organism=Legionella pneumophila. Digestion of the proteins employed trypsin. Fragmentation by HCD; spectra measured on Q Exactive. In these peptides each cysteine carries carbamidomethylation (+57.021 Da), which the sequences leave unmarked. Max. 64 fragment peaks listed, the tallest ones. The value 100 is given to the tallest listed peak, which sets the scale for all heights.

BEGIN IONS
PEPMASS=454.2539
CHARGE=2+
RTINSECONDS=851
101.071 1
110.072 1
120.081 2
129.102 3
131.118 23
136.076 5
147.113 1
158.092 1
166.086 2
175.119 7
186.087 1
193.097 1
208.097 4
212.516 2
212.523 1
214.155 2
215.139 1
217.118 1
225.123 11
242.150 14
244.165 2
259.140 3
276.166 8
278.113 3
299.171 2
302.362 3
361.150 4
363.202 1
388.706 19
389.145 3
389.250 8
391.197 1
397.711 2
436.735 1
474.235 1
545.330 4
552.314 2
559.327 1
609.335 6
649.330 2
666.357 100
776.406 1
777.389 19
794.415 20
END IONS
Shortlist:
#1 IQGGYITR: 99%
Mods: none
Precursor error: +1.0 ppm
Explained intensity: 79%
Cleavages seen: 7 of 7
Neutral mass: 906.493 Da
Fragment assignments:
101.071 immonium Q
136.076 immonium Y
158.092 y1-NH3
175.119 y1
186.087 QG internal
214.155 a2
215.139 IT internal
225.123 b2-NH3
242.150 b2
259.140 y2-NH3
276.166 y2
278.113 GGY internal
299.171 b3
388.706 y7-H2O(2+)
389.250 y3
391.197 GGYI internal
397.711 y7(2+)
552.314 y4
609.335 y5
649.330 y6-NH3
666.357 y6
776.406 y7-H2O
777.389 y7-NH3
794.415 y7